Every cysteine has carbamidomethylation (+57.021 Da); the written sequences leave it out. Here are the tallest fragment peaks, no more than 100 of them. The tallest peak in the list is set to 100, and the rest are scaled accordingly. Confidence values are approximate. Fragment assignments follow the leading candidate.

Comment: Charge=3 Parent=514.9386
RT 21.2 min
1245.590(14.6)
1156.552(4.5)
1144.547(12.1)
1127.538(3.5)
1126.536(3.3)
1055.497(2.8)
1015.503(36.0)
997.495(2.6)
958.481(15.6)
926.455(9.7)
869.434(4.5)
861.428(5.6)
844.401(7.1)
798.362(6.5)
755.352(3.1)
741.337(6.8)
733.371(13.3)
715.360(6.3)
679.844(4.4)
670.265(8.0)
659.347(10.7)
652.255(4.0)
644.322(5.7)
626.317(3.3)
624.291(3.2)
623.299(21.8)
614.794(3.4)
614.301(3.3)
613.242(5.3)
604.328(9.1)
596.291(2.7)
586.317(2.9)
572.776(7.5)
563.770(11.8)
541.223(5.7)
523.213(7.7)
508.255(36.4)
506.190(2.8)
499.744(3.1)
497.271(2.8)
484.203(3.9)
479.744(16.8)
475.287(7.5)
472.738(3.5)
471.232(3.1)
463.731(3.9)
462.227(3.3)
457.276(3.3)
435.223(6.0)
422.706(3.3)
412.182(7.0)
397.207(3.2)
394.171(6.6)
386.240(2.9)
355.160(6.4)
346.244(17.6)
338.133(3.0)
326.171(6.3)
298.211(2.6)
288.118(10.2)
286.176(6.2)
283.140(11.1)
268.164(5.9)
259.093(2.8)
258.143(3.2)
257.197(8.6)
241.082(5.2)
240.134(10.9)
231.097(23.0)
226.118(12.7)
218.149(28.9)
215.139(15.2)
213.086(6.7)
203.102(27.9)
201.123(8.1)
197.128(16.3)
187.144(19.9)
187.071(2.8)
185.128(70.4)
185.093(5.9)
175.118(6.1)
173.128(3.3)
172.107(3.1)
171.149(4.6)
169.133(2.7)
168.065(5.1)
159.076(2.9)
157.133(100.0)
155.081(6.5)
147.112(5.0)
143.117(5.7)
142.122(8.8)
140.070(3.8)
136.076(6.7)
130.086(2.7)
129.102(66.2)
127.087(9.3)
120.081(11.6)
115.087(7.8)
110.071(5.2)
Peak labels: 157.133 [a2+], 185.128 [b2+], 508.255 [y9++], 1015.503 [y9+], 218.149 [y2+], 203.102 [int(TE-CO)], 231.097 [int(TE)], 623.299 [y11++], 187.144 [int(IT-CO)], 346.244 [y3+], 479.744 [y8++], 197.128 [int(IT-H2O)], 958.481 [y8+], 215.139 [int(IT)], 1245.590 [y11+], 733.371 [y6+], 226.118 [int(PQ)], 1144.547 [y10+], 563.770 [y10-H2O++], 283.140 [int(GPQ)], 240.134 [int(EK-H2O)], 288.118 [int(TEG)], 127.087 [int(GP-CO)], 604.328 [y5+], 257.197 [int(KK)], 201.123 [y2-NH3+], 572.776 [y10++], 475.287 [y4+], 844.401 [y7-NH3+], 412.182 [int(EGPQ)], 741.337 [int(PQEEEK)], 213.086 [int(TE-H2O)], 155.081 [int(GP)], 355.160 [int(PQE)], 715.360 [y13++], 286.176 [int(AIT)], 268.164 [int(AIT-H2O)], 861.428 [y7+], 613.242 [int(PQEEE)], 241.082 [int(EE-H2O)], 679.844 [y12++], 484.203 [int(PQEE)], 1127.538 [y10-H2O+ 13C], 457.276 [y4-H2O+], 1126.536 [y10-H2O+], 614.301 [y11-H2O++], 422.706 [y7-NH3++], 258.143 [int(EK)], 471.232 [y8-NH3++], 499.744 [y9-NH3++], 386.240 [int(EKK)], 159.076 [int(EG-CO)], 586.317 [y5-H2O+], 187.071 [int(EG)], 259.093 [int(EE)], 298.211 [b3+], 997.495 [y9-H2O+]
First choice: IAITEGPQEEEKKA (almost certain)
Modified residues: none | Molecular formula: C66H111N17O25 | Calculated monoisotopic mass: 1541.7937 Da | Precursor mass error: +0.2 ppm | Share of listed intensity explained: 72% | From protein: SHSP domain-containing protein (PTTT1_LOCUS29852, A0A8J9X3Q3) | Location: 150-163 | Protein's organism: Phaeodactylum tricornutum | Order taken from the database: K13-A14

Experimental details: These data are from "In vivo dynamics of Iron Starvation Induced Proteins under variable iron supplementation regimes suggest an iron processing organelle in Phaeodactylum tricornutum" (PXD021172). The sample was obtained from Phaeodactylum tricornutum. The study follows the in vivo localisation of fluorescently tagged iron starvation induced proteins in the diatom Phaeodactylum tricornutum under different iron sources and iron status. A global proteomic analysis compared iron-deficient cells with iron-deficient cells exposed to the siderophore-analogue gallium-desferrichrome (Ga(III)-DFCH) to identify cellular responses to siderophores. The peptides come from proteins digested with trypsin. Instrument: Q Exactive Plus.